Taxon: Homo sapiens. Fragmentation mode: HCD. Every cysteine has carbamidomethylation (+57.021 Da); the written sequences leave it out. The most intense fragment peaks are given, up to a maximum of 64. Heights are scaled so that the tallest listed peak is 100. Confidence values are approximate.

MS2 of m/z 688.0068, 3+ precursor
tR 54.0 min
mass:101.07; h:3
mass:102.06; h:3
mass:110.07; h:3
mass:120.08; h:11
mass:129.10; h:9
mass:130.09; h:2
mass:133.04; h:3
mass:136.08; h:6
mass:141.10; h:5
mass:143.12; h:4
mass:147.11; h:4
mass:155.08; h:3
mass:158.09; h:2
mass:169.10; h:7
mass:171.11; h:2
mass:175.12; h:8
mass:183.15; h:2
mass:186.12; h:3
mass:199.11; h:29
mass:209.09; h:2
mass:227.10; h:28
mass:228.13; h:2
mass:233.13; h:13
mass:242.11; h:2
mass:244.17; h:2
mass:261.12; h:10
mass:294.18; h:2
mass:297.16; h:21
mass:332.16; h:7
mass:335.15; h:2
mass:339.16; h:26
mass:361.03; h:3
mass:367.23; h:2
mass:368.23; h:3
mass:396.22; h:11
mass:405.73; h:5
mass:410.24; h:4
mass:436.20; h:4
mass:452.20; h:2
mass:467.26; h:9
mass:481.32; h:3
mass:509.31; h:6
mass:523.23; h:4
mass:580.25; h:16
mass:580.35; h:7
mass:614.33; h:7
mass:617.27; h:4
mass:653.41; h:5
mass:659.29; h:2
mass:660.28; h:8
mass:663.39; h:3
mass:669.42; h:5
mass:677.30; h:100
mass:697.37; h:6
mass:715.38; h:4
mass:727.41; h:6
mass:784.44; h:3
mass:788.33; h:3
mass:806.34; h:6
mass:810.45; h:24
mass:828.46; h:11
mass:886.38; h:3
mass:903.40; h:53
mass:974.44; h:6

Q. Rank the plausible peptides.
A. LPAQVAFTPYAPEPGSTCR
Confidence: high

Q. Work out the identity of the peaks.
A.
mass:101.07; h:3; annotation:Imm-Q
mass:102.06; h:3; annotation:Imm-E
mass:110.07; h:3; annotation:unknown
mass:120.08; h:11; annotation:Imm-F
mass:129.10; h:9; annotation:unknown
mass:130.09; h:2; annotation:unknown
mass:133.04; h:3; annotation:Imm-C(cam)
mass:136.08; h:6; annotation:Imm-Y
mass:141.10; h:5; annotation:int PA-CO
mass:143.12; h:4; annotation:int VA-CO
mass:147.11; h:4; annotation:unknown
mass:155.08; h:3; annotation:int PG
mass:158.09; h:2; annotation:y(1)-NH3
mass:169.10; h:7; annotation:int PA
mass:171.11; h:2; annotation:int VA
mass:175.12; h:8; annotation:y(1)
mass:183.15; h:2; annotation:a(2)
mass:186.12; h:3; annotation:unknown
mass:199.11; h:29; annotation:int TP
mass:209.09; h:2; annotation:int PE-H2O
mass:227.10; h:28; annotation:int PE
mass:228.13; h:2; annotation:int QV
mass:233.13; h:13; annotation:int PY-CO
mass:242.11; h:2; annotation:int PGS
mass:244.17; h:2; annotation:unknown
mass:261.12; h:10; annotation:int PY
mass:294.18; h:2; annotation:unknown
mass:297.16; h:21; annotation:int PAQ
mass:332.16; h:7; annotation:int PYA
mass:335.15; h:2; annotation:y(2)
mass:339.16; h:26; annotation:y(6)++
mass:361.03; h:3; annotation:unknown
mass:367.23; h:2; annotation:unknown
mass:368.23; h:3; annotation:unknown
mass:396.22; h:11; annotation:int PAQV
mass:405.73; h:5; annotation:unknown
mass:410.24; h:4; annotation:b(4)
mass:436.20; h:4; annotation:y(3)
mass:452.20; h:2; annotation:y(8)++
mass:467.26; h:9; annotation:int PAQVA
mass:481.32; h:3; annotation:unknown
mass:509.31; h:6; annotation:b(5)
mass:523.23; h:4; annotation:y(4)
mass:580.25; h:16; annotation:y(5)
mass:580.35; h:7; annotation:b(6)
mass:614.33; h:7; annotation:int PAQVAF
mass:617.27; h:4; annotation:unknown
mass:653.41; h:5; annotation:unknown
mass:659.29; h:2; annotation:y(6)-H2O
mass:660.28; h:8; annotation:y(6)-NH3
mass:663.39; h:3; annotation:unknown
mass:669.42; h:5; annotation:unknown
mass:677.30; h:100; annotation:y(6)
mass:697.37; h:6; annotation:unknown
mass:715.38; h:4; annotation:unknown
mass:727.41; h:6; annotation:b(7)
mass:784.44; h:3; annotation:unknown
mass:788.33; h:3; annotation:y(7)-H2O
mass:806.34; h:6; annotation:y(7)
mass:810.45; h:24; annotation:b(8)-H2O
mass:828.46; h:11; annotation:b(8)
mass:886.38; h:3; annotation:unknown
mass:903.40; h:53; annotation:y(8)
mass:974.44; h:6; annotation:y(9)

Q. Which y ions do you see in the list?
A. y1, y2, y3, y4, y5, y6, y7, y8 and y9.

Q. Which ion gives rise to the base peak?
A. At m/z 677.30: y(6), corresponding to the last 6 residues (PGSTCR), charge 1+.